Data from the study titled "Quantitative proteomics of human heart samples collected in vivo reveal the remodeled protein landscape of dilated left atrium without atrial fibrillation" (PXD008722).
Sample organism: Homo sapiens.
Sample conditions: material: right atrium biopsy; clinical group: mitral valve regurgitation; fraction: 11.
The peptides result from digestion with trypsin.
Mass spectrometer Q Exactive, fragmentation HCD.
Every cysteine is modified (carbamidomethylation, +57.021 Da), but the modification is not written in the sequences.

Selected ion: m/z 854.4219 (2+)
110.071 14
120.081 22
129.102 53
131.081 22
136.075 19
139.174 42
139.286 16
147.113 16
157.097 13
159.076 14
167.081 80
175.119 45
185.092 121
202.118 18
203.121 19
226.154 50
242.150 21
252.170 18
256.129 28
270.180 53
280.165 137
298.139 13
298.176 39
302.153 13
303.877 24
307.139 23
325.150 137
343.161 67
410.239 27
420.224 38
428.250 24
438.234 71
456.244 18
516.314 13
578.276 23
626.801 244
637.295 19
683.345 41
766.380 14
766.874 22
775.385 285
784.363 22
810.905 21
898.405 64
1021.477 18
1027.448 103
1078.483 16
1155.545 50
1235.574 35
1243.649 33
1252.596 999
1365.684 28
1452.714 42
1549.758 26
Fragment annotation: 175.119 (y1 +R), 898.405 (y7), 1027.448 (y8 +E), 1155.545 (y9 +K), 578.276 (y9++), 1252.596 (y10 +P), 626.801 (y10++), 1365.684 (y11 +I), 683.345 (y11++), 1452.714 (y12 +S), 1549.758 (y13 +P), 775.385 (y13++), 810.905 (y14++ +A), 159.076 (b2 +SA), 256.129 (b3 +P), 343.161 (b4 +S), 456.244 (b5 +I), 1235.574 (y10-NH3), 766.380 (y13-H2O++), 766.874 (y13-NH3++), 325.150 (b4-H2O), 438.234 (b5-H2O), 131.081 (a2), 428.250 (a5), 157.097 (internal PS-CO), 167.081 (internal PS-H2O), 185.092 (internal PS), 226.154 (internal PK), 280.165 (internal PSI-H2O), 298.176 (internal PSI), 120.081 (imm F)
Peptide candidates:
* SAPSIPKEN[+0.9840]FSCLTR (prob. 0.50)
Neutral mass: 1706.829 Da